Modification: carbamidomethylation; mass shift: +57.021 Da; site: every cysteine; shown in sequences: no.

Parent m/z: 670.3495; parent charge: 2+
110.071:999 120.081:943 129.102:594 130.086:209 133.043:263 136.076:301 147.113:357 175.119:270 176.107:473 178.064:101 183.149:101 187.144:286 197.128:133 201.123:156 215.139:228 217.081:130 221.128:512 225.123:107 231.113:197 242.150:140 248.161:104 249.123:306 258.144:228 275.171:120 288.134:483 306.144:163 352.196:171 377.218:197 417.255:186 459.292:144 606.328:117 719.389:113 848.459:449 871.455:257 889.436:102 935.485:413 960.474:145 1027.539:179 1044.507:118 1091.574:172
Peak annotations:
147.113: y1
275.171: y2
459.292: y4
606.328: y5
848.459: y7
935.485: y8
1091.574: y10
249.123: b2
306.144: b3
129.102: y1-H2O
130.086: y1-NH3
258.144: y2-NH3
231.113: b2-H2O
288.134: b3-H2O
221.128: a2
217.081: SE internal
242.150: LQ internal
120.081: Imm-F
Peptide call: FTGVSEIM[+15.9949]ALQK
Reliability: confident
Elemental formula: C59H98N14O19S
Calculated monoisotopic mass: 1338.6853 Da
Mass error: -0.7 ppm
Cleavages seen: 8 of 11
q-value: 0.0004
Residues whose order the peaks leave open: F1-T2, E6-I7, A9-L10

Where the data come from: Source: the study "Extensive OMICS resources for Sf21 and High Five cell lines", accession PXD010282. The study's record names Spodoptera frugiperda and Trichoplusia ni. The sample: strain: Sf21; material: cells; extract: tryptic peptides, high pH reversed-phase prefractionated; method: MaxQuant Andromeda peak list, HCD FTMS. The protease here was trypsin. Multiply charged fragments may be listed at their singly charged m/z, since the data were charge-deconvoluted.